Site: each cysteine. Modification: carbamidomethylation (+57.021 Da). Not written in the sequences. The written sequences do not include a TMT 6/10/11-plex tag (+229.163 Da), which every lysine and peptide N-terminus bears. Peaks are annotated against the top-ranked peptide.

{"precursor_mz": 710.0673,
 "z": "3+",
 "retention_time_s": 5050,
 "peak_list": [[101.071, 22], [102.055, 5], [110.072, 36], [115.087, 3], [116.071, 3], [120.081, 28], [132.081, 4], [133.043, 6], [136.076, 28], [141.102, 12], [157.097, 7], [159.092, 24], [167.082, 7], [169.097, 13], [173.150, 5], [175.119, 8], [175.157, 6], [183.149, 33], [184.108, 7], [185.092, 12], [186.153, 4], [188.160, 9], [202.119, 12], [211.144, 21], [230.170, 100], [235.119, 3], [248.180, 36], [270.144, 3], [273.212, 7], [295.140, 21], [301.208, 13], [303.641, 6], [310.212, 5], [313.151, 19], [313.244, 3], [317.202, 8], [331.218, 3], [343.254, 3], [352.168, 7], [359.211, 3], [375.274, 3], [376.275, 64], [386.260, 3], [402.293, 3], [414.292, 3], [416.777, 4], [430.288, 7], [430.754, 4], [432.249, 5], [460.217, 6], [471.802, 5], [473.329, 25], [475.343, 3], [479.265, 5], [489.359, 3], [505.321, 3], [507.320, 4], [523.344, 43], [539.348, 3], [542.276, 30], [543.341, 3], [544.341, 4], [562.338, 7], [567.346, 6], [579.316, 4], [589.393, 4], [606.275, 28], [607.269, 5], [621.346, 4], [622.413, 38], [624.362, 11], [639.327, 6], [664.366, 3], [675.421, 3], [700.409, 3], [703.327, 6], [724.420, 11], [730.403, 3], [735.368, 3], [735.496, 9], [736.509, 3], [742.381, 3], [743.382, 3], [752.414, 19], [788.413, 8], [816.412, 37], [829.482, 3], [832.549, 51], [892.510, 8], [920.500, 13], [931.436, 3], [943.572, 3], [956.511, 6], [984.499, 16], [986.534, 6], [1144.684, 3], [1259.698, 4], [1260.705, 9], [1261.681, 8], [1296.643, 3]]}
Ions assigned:
y1	376.275
y2	523.344
y3	622.413
y4	735.496
y5	832.549
y5++	416.777
y8	1144.684
b3	606.275
b4	703.327
b5	816.412
b7	984.499
b10	1296.643
y6-NH3	943.572
b3-CH4SO	542.276
b4-CH4SO	639.327
b5-CH4SO	752.414
b7-CH4SO	920.500
a5	788.413
a7	956.511
PSQ-H2O internal	295.140
PIV internal	310.212
PSQ internal	313.151
Imm-Q	101.071
Imm-F	120.081
cleaved tag	230.170
Peptide candidates:
  M(ox)NDPLPAPSQPIVFK - 0.99
Mods: oxidation on M1
Mass error: -0.2 ppm
Bonds covered: 9 of 14
Probable second peptide in the scan: AMFYIGEK [z=2] - b2 432.249, y2 505.321, y3 562.338, b3 579.316, y4 675.421, b4 742.381

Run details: The sample originates from Bos taurus. Experimental condition: material: serum. Protein digestion was performed with trypsin. The instrument in this experiment was Q Exactive.